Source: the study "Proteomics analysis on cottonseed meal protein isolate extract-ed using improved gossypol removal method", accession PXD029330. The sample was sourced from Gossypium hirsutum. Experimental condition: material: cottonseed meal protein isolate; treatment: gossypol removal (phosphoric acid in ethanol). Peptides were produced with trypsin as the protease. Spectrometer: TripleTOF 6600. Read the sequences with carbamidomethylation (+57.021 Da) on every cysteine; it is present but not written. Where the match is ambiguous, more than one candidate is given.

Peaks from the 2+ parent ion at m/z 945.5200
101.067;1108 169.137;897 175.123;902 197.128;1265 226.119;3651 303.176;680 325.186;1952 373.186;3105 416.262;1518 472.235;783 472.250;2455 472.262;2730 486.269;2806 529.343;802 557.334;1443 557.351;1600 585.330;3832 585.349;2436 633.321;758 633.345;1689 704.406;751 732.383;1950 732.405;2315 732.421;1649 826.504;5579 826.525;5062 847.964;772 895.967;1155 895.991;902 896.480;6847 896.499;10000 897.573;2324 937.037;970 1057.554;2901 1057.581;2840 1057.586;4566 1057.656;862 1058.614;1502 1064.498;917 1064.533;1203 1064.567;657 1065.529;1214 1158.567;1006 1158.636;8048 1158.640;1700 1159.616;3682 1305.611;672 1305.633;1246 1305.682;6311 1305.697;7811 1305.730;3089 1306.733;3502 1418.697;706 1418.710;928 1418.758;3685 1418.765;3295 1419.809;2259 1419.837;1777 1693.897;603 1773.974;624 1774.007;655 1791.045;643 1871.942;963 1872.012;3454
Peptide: VPQFLFTCAPSLLLQR, probability 0.99
Modified residues: only the fixed ones | Elemental formula: C88H140N22O22S | Theoretical neutral mass: 1889.0233 Da | Error: +1.1 ppm | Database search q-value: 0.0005 | Precursor neutral mass: 1889.025 Da
Labelled peaks:
197.128  b2
303.176  y2
325.186  b3
373.186  int. PQF
416.262  y3
472.250  b4
486.269  int. PQFL
529.343  y4
585.349  b5
704.406  a6
732.405  b6
826.504  y7
895.991  y15++
1057.581  y9
1064.533  b9
1065.529  b9 iso1
1158.636  y10
1305.697  y11
1418.765  y12
1693.897  y14